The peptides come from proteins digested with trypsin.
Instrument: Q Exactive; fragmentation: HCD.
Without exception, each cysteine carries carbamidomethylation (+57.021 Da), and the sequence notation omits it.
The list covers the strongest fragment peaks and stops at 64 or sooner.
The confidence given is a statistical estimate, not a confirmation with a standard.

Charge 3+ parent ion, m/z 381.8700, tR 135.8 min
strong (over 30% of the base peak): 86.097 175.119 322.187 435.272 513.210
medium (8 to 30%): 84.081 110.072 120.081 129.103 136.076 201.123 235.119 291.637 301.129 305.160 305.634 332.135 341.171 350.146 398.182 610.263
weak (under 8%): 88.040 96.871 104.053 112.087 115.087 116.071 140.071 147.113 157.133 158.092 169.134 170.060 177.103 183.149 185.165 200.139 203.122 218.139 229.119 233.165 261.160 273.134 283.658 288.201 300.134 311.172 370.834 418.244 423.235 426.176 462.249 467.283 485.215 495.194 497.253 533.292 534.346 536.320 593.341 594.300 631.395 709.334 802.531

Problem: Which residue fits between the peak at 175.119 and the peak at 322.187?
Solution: Between the peaks lies a gap of 147.068, matching phenylalanine (F), for which the residue mass is 147.068.

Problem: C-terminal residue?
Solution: That is arginine (R).

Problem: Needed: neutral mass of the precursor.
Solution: 1142.588 Da, where the mass equals 3 times (m/z − 1.00728).

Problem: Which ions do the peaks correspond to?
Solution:
y1 +R 175.119
y2 +F 322.187
y3 +L 435.272
y3(2+) 218.139
y4 +V 534.346
y5 +P 631.395
b3 +DPH 350.146
b4 +Y 513.210
b5 +P 610.263
b5(2+) 305.634
b6 +V 709.334
y1-NH3 158.092
y2-NH3 305.160
y3-NH3 418.244
b3-H2O 332.135
b4-H2O 495.194
a1 88.040
a4 485.215
int LF-CO 233.165
int PH 235.119
int LF 261.160
int HY-CO 273.134
int HY 301.129
int PHY 398.182
int HYPV 497.253
int PHYPV 594.300
Imm-L/I 86.097
Imm-H 110.072
Imm-R-NH3 112.087
Imm-F 120.081
Imm-Y 136.076

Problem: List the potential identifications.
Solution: DPHYPVLFR
Assignment confidence: 0.99

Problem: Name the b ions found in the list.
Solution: b3, b4, b5 and b6.